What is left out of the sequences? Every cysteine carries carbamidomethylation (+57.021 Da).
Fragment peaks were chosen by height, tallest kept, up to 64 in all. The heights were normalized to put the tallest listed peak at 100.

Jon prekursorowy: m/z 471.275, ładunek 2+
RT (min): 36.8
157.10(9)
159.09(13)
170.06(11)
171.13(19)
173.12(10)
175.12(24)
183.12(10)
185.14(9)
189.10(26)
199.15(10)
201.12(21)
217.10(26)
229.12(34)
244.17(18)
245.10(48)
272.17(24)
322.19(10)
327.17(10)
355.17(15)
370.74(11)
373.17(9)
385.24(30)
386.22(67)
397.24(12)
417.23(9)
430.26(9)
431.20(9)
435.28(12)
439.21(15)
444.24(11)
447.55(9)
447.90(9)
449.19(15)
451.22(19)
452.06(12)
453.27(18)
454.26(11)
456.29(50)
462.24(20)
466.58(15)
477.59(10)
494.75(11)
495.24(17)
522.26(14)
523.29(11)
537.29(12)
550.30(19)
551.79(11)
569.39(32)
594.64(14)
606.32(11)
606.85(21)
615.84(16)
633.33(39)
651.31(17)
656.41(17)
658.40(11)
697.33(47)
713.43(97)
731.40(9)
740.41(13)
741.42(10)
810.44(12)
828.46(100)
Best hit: IDGSLAIPR, probability 99%
Chemical formula: C41H72N12O13
Bonds covered: 7 of 8
From protein: Dihydropteroate synthase (TGME49_259550, A0A125YMN5)
Position in protein: 367-375
Protein's organism: Toxoplasma gondii
Neutral mass: 940.535 Da
Order not shown by the fragments: A6-I7
Annotation:
y_1	175.12
b_2	229.12
y_2	272.17
b_4	373.17
SLAI internal	385.24
y_4	456.29
y_6	656.41
y_7	713.43
y_8-H2O	810.44
y_8	828.46

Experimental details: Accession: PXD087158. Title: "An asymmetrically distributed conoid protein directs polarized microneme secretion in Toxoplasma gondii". The biological material was derived from Toxoplasma gondii ME49. Biotinylated proteins enriched on streptavidin magnetic beads, separated by SDS-PAGE, in-gel reduced, alkylated and trypsin-digested; peptides analysed by LC-MS/MS on Orbitrap Astral and Orbitrap Eclipse. Conditions of this sample: extract: streptavidin enrichment of biotinylated proteins, in-gel tryptic digest. Cleavage enzyme: trypsin.